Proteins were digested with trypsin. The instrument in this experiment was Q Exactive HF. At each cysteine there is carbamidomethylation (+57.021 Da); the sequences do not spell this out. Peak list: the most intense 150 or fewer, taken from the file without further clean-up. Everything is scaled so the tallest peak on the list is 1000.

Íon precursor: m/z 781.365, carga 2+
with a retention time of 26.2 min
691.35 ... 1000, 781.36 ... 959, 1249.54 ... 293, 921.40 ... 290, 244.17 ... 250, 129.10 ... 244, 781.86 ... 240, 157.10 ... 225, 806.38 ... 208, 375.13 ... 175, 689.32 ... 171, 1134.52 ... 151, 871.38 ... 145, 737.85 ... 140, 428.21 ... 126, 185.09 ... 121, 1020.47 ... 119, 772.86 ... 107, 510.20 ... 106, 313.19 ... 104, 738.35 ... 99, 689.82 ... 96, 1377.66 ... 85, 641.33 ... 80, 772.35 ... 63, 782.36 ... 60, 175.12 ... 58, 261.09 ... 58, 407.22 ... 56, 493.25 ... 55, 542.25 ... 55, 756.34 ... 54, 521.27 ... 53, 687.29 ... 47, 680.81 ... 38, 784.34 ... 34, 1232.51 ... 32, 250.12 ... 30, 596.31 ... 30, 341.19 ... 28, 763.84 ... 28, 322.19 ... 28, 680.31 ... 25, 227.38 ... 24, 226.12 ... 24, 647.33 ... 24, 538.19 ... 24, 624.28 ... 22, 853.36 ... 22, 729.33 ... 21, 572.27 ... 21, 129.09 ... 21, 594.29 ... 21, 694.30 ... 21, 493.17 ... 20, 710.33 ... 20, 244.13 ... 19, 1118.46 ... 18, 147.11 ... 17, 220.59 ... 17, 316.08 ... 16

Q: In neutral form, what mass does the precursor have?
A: 1560.715 Da, i.e. (m/z − 1.00728) × 2.

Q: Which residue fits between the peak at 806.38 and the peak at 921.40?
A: Subtraction gives 115.02, which matches the residue mass of aspartate (D) (115.03).

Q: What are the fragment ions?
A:
| m/z | ion |
|---|---|
| 691.35 | y6 |
| 1249.54 | y11 |
| 921.40 | y8 |
| 157.10 | a2 |
| 806.38 | y7 |
| 689.32 | y12^2 |
| 1134.52 | y10 |
| 871.38 | b8 |
| 737.85 | y13^2 |
| 428.21 | b4 |
| 185.09 | b2 |
| 1020.47 | y9 |
| 772.86 | precursor-17^2 |
| 313.19 | b3 |
| 689.82 | y12^2 isotope |
| 1377.66 | y12 |
| 641.33 | b6 |
| 772.35 | precursor-18^2 |
| 175.12 | y1 |
| 493.25 | y4 |
| 542.25 | b5 |
| 756.34 | b7 |
| 680.81 | y12-17^2 |
| 1232.51 | y11-17 |
| 322.19 | y2 |
| 680.31 | y12-18^2 |
| 853.36 | b8-18 |
| 729.33 | y13-17^2 |
| 694.30 | b13^2 |

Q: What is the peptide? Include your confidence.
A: SPKDNVDDPTGNFR
How sure: 0.99

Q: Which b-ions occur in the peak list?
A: b2, b3, b4, b5, b6, b7, b8 and b13.

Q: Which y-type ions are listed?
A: y1, y2, y4, y6, y7, y8, y9, y10, y11, y12 and y13.

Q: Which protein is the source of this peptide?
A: Vesicular integral-membrane protein VIP36 (LMAN2, Q12907), residues 301 to 314.

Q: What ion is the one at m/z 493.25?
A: m/z 493.25 is due to y4, that is, the last 4 residues (GNFR), charge 1+.